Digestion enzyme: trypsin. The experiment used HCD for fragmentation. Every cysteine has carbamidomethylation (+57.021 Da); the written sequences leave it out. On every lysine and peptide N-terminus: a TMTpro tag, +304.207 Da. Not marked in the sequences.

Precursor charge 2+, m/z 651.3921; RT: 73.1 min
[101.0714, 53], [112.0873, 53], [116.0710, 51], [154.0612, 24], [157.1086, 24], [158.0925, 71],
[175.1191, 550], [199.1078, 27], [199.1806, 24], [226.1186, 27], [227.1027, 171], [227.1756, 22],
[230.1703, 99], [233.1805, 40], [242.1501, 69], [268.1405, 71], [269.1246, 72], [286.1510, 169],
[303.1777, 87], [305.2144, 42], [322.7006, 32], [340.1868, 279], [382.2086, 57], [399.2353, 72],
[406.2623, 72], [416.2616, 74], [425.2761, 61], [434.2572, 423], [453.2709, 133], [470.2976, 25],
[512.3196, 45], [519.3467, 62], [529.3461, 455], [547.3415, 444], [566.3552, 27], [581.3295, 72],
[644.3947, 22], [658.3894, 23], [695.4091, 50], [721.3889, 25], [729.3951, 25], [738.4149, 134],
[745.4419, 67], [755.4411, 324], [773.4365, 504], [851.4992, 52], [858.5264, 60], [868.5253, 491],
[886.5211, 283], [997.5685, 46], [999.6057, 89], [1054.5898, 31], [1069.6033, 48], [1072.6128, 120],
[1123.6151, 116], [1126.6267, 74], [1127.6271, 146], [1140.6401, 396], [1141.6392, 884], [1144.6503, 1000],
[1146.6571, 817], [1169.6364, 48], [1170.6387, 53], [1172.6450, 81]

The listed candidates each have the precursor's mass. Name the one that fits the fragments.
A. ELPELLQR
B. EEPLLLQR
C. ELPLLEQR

Answer A: ELPELLQR. Compare the matched b and y ions: 13 for A, 9 for B and 9 for C.

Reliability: 99%
Matched peaks: imm Q at 101.0714, imm R-NH3 at 112.0873, y(1)-H2O at 157.1086, y(1)-NH3 at 158.0925, y(1) at 175.1191, int. PE-CO at 199.1078, int. LL-CO at 199.1806, int. PE at 227.1027, int. LL at 227.1756, int. LQ at 242.1501, y(2)-NH3 at 286.1510, y(2) at 303.1777, tag ion at 305.2144, int. LPE at 340.1868, y(3)-NH3 at 399.2353, a(1) at 406.2623, y(3) at 416.2616, b(1) at 434.2572, int. LPEL at 453.2709, y(4)-NH3 at 512.3196, a(2) at 519.3467, y(4) at 529.3461, b(2) at 547.3415, int. PELLQ at 581.3295, b(3) at 644.3947, y(5) at 658.3894, y(6)-NH3 at 738.4149, a(4) at 745.4419, y(6) at 755.4411, b(4) at 773.4365, y(7)-NH3 at 851.4992, a(5) at 858.5264, y(7) at 868.5253, b(5) at 886.5211, b(6) at 999.6057